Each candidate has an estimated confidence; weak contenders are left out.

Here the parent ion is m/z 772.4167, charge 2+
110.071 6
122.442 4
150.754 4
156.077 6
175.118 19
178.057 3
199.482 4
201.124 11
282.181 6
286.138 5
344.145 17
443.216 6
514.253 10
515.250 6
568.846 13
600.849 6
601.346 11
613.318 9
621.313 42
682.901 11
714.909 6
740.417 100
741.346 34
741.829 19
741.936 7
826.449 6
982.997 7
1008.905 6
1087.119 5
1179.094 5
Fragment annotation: 740.417 p-CH4SO²⁺, 175.118 y1, 344.145 b3, 568.846 y11-CH4SO²⁺, 682.901 y13-CH4SO²⁺, 201.124 a2, 514.253 b5, 613.318 b6, 714.909 y13²⁺, 600.849 y11²⁺, 443.216 b4, 286.138 internal DVA
Proposed sequence: DLDVAVLVGSM[+15.9949]PRR
ID confidence: very likely
Molecular formula: C65H114N20O21S
Precursor mass error: +0.0 ppm
Cleavages seen: 6 of 13
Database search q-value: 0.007
Source protein: Malate dehydrogenase, cytoplasmic (Mdh1, P14152)
Position in protein: 80-93
Neutral mass: 1542.819 Da
Order taken from the database: L2-D3, L7-R13

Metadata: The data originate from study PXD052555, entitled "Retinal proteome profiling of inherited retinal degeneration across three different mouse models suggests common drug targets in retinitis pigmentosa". This one is from Mus musculus. Conditions of this sample: material: retina; genotype: Pde6b rd10 homozygous; health: retinitis pigmentosa model; time: postnatal day 38; setting: dark rearing to postnatal day 28, then cyclic light rearing for 9 days; sex: female. Enzyme used for proteolysis: trypsin. MS instrument: Q Exactive | fragmentation: HCD.